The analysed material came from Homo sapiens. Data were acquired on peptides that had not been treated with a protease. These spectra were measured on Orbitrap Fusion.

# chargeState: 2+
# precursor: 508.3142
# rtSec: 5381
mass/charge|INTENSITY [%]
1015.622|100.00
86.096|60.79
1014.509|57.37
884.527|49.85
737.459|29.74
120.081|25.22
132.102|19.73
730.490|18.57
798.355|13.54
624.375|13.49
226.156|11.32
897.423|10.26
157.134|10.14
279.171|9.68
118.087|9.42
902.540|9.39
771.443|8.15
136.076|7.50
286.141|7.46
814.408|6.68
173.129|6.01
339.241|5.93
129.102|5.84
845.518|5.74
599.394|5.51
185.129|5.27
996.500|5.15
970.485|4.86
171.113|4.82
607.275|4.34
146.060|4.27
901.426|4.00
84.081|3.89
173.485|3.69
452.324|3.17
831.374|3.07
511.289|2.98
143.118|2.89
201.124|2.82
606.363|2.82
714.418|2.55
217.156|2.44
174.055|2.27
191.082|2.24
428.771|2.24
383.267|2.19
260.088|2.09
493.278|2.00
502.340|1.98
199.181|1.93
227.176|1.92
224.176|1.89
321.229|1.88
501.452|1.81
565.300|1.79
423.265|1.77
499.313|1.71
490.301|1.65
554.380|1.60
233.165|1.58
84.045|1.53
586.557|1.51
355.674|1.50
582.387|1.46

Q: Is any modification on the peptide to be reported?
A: No, nothing to report.

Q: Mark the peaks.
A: 84.081 imm(K-NH3), 86.096 imm(L/I), 120.081 imm(F), 132.102 y1, 143.118 a2, 171.113 b2, 199.181 internal-IL-CO, 226.156 internal-PK, 227.176 internal-IL, 279.171 y2, 286.141 b3, 339.241 internal-PKI, 423.265 y7++, 452.324 internal-PKIL, 493.278 b5-H2O, 499.313 prec-H2O++, 502.340 internal-KILF, 511.289 b5, 599.394 internal-PKILF, 606.363 b6-H2O, 624.375 b6, 730.490 y6, 737.459 b7, 845.518 y7, 884.527 b8, 902.540 y8, 1015.622 prec

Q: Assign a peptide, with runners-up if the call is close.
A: LGDPKILFL [99%]